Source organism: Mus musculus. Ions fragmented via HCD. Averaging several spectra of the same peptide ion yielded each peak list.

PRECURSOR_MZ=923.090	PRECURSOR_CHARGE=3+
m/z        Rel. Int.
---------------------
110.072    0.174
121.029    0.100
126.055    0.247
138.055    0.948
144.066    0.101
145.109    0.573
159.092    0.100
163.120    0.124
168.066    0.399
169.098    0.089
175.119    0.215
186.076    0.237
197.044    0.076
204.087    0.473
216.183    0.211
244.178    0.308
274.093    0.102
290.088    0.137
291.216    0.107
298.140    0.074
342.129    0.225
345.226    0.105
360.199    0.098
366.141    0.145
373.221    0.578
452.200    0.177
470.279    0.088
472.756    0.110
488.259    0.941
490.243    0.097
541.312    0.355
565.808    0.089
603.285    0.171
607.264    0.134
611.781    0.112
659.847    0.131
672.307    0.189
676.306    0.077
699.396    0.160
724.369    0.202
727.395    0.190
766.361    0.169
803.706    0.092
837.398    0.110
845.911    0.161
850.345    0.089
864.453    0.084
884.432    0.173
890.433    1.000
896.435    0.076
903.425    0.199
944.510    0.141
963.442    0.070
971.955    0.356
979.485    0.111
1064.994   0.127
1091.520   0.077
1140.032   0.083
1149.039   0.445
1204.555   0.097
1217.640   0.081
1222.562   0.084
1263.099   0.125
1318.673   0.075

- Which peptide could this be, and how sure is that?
  (+144.10)-VEPAWHDQDETSSVK(+144.10)S(+79.97)DGAGGAR - almost certain

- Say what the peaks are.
  890.43 (precursor-H3PO4 3+); 488.26 (y6); 373.22 (b2); 145.11 (whole tag); 1149.04 (y21-H3PO4 2+); 971.96 (y18-H3PO4 2+); 541.31 (b4); 244.18 (b1); 175.12 (y1); 216.18 (a1); 724.37 (y14-H3PO4 2+); 903.43 (y17-H3PO4 2+); 727.40 (b5); 672.31 (y8-H3PO4); 110.07 (Imm-H); 603.29 (y7); 845.91 (y16-H3PO4 2+); 699.40 (a5); 944.51 (y9-H3PO4); 607.26 (internal-PAWHD); 659.85 (y13-H3PO4 2+); 1064.99 (y19-H3PO4 2+); 611.78 (b9 2+); 979.49 (b7); 472.76 (y9-H3PO4 2+); 345.23 (a2); 159.09 (Imm-W); 360.20 (y4); 490.24 (b7 2+); 169.10 (internal-PA); 565.81 (y11-H3PO4 2+); 470.28 (b3); 864.45 (b6); 1222.56 (b9); 1217.64 (y12-H3PO4); 676.31 (b10 2+); 1091.52 (b17-H3PO4 2+); 1318.67 (y13-H3PO4); 298.14 (internal-EPA)

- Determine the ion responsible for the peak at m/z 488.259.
  Ion y6 is the peak at m/z 488.259: the last 6 residues (GAGGAR), charge 1+.